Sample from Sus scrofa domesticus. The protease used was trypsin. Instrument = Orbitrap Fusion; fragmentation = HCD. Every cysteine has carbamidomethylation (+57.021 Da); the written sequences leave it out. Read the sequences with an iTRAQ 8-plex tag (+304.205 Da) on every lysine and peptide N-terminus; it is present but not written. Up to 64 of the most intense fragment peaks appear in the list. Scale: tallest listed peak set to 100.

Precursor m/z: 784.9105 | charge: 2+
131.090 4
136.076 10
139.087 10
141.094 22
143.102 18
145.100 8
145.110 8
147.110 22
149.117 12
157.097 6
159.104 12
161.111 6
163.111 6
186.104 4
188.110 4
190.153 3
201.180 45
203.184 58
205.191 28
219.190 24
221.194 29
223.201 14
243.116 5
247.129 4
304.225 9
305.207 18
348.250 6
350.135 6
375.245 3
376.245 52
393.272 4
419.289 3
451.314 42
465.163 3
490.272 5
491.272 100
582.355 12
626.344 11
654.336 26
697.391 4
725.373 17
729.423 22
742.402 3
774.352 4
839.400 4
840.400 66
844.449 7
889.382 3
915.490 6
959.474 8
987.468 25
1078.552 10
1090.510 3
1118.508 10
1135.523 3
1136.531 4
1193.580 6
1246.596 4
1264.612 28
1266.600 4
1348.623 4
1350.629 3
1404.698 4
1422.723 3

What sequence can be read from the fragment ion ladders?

Precursor m/z 784.9105 at 2+ works out to 1567.806 Da neutral mass.

y ions in order from the C-terminus, measured from water plus a proton (19.018):
y1 451.314: +432.296 = K(+304.21)
y2 582.355: +131.041 = M
y3 729.423: +147.068 = F
y4 844.449: +115.026 = D
y5 915.490: +71.041 = A
y6 1078.552: +163.062 = Y
y7 1193.580: +115.028 = D
Step from the last y ion to MH+: 375.23 = A with the terminal +304.21

We read the b series from the N-terminus, starting from a proton (1.007):
b1 376.245: +375.238 = A with the terminal +304.21
b2 491.272: +115.027 = D
b3 654.336: +163.064 = Y
b4 725.373: +71.037 = A
b5 840.400: +115.027 = D
b6 987.468: +147.068 = F
b7 1118.508: +131.040 = M
Last b ion to MH+ minus water: 432.30 = K(+304.21)

The matching sequence is ADYADFMK, which has a calculated mass of 1567.817 Da.

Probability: 0.99
Peak assignments:
- 491.272: b2+
- 840.400: b5+
- 376.245: b1+
- 451.314: y1+
- 654.336: b3+
- 987.468: b6+
- 729.423: y3+
- 725.373: b4+
- 582.355: y2+
- 626.344: a3+
- 136.076: imm Y
- 1118.508: b7+
- 1078.552: y6+
- 959.474: a6+
- 844.449: y4+
- 915.490: y5+
- 348.250: a1+
- 350.135: int. DYA
- 1193.580: y7+
- 465.163: int. DYAD
- 1090.510: a7+